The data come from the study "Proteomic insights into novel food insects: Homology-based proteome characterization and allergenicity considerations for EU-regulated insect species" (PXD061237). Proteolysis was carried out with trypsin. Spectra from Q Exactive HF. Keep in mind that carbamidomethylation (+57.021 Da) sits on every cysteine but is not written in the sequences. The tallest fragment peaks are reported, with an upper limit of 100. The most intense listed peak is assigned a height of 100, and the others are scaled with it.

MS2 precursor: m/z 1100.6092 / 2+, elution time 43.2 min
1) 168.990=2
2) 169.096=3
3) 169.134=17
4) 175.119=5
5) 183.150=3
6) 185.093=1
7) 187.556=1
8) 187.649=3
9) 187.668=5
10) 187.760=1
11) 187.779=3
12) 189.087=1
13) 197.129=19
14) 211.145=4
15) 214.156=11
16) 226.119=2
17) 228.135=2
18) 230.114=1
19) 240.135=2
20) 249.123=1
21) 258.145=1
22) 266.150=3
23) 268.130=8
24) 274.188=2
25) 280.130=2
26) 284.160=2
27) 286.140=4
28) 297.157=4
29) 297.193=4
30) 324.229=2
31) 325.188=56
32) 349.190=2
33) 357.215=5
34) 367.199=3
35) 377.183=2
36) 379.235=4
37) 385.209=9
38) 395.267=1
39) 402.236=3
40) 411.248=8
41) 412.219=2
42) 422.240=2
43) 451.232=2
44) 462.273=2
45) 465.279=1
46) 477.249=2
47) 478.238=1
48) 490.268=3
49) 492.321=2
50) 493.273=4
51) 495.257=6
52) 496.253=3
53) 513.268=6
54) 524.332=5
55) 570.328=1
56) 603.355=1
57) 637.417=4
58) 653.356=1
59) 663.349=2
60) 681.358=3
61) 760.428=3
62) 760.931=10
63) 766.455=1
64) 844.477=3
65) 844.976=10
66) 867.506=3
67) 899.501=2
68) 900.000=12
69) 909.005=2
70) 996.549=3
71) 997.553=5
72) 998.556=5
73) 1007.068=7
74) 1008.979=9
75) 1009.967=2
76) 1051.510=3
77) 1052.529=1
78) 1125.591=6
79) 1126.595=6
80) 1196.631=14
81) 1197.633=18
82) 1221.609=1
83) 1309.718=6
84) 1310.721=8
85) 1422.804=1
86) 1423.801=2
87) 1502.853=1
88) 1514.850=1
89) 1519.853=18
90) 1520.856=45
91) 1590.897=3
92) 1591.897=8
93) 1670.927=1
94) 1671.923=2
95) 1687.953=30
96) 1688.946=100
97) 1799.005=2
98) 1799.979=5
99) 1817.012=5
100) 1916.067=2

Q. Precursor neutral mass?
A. Neutral mass = 2 × (m/z − 1.00728) = 2199.204 Da.

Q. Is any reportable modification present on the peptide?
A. No, there is none to report.

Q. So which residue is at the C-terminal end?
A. The residue is arginine (R).

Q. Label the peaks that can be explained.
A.
y1+	175.119
y2+	274.188
y3+	411.248
y4+	524.332
y5+	637.417
y6+	766.455
y7+	867.506
y8+	996.549
y9+	1125.591
y10+	1196.631
y11+	1309.718
y12+	1422.804
y13+	1519.853
y13++	760.428
y14+	1590.897
y15+	1687.953
y15++	844.477
b2+	189.087
b3+	286.140
b4+	385.209
b5+	513.268
b7+	681.358
y15-NH3+	1670.927
y16-H2O++	899.501
y16-NH3++	900.000
y18-H2O++	997.553
b3-H2O+	268.130
b4-H2O+	367.199
b5-H2O+	495.257
b7-H2O+	663.349
a3+	258.145
a4+	357.215
internal-PAP	266.150
internal-SPV	284.160
internal-QPA	297.157
internal-PLI	324.229
internal-PVQ	325.188
internal-PAPL	379.235
internal-APLI	395.267
internal-SPVQ	412.219
internal-PVQP	422.240
internal-PAPLI	492.321
internal-PLIAEE	653.356
y9+ isotope	1126.595
y10+ isotope	1197.633
y11+ isotope	1310.721
y12+ isotope	1423.801
y15-NH3+ isotope	1671.923

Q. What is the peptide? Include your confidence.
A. TSPVQPAPLIAEETEIIHVR (confidence 0.99)

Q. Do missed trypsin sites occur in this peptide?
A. Missed sites: 0.